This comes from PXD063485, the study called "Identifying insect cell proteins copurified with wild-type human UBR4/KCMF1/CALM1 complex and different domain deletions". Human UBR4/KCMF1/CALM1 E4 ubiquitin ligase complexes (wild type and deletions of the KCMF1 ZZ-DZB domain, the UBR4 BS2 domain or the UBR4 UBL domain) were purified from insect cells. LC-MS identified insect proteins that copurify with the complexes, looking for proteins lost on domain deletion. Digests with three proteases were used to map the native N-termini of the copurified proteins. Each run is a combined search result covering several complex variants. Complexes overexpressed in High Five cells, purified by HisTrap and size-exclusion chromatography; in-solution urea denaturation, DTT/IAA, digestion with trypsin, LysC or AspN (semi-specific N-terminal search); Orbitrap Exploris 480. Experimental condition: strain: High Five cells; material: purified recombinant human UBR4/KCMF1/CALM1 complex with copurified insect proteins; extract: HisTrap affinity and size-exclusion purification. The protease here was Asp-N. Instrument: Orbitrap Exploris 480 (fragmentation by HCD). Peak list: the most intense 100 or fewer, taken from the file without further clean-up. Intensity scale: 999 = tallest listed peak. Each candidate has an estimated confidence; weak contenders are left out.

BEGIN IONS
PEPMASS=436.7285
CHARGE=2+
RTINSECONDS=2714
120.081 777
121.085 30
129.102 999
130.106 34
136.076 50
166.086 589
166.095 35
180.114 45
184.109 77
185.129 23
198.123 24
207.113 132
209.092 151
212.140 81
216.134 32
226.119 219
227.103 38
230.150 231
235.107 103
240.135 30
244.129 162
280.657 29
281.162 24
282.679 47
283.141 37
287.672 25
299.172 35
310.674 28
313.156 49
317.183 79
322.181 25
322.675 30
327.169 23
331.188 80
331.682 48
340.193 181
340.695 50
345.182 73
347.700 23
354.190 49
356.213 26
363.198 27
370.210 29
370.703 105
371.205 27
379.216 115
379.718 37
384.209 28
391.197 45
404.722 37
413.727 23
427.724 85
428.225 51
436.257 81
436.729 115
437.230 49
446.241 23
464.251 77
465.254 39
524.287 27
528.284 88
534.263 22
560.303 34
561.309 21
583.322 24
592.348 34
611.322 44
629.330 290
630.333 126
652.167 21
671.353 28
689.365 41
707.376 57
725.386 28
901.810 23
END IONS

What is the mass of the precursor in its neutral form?
Taking the proton mass 1.00728 off the m/z and then multiplying by 2 gives 871.442 Da.

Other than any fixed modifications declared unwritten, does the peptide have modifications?
None to report.

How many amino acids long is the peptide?
It contains 7 residues.

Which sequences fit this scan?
{"DKTKSFF": "99%"}

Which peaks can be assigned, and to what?
166.086  y1
313.156  y2
528.284  y4
629.330  y5
379.216  y6++
244.129  b2
345.182  b3
560.303  b5
280.657  b5++
707.376  b6
354.190  b6++
611.322  y5-H2O
370.210  y6-H2O++
370.703  y6-NH3++
226.119  b2-H2O
227.103  b2-NH3
327.169  b3-H2O
689.365  b6-H2O
216.134  a2
317.183  a3
427.724  parent-H2O++
436.729  parent++
207.113  int(SF-CO)
212.140  int(KT-H2O)
230.150  int(KT)
235.107  int(SF)
464.251  int(TKSF)
120.081  imm. F
121.085  imm. F isotope
371.205  y6-NH3++ isotope
379.718  y6++ isotope
428.225  parent-H2O++ isotope
437.230  parent++ isotope
465.254  int(TKSF) isotope
561.309  b5 isotope
630.333  y5 isotope